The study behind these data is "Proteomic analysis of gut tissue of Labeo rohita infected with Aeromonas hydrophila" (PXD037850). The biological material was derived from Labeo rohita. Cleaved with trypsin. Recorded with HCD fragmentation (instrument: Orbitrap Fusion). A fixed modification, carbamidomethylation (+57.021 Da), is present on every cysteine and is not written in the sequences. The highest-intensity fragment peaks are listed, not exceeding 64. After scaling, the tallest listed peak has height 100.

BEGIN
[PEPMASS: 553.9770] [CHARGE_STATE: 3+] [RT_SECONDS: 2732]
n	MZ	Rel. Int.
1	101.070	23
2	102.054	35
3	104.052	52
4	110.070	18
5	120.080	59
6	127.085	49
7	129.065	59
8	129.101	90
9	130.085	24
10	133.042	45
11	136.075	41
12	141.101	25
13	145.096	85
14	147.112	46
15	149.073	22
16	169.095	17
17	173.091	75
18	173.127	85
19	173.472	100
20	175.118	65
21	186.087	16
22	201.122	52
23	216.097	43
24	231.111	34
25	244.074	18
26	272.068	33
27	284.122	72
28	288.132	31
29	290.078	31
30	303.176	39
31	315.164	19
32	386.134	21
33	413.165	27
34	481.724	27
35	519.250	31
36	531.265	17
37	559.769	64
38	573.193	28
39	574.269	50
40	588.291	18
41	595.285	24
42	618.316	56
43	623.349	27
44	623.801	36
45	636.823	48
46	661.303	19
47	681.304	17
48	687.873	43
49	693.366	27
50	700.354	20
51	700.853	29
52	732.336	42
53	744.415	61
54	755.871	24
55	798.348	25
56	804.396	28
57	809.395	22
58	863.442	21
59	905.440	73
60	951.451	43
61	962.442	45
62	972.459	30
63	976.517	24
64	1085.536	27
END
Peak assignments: y1 147.112 | y7 863.442 | y8 976.517 | y11^2 623.349 | y12^2 687.873 | y13^2 744.415 | b2 173.091 | y1-H2O 129.101 | y1-NH3 130.085 | a2 145.096 | immonium E 102.054
Putative peptide: TALEGLVLKDEDKTK
Confidence: highly likely
Other contenders: none in contention
Modified residues: none; Chemical formula: C72H126N18O26; Calculated monoisotopic mass: 1658.9091 Da; Cleavages seen: 6 of 14; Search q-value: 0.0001; Precursor neutral mass: 1658.909 Da; Order not shown by the fragments: T1-A2, G5-V7, K9-T14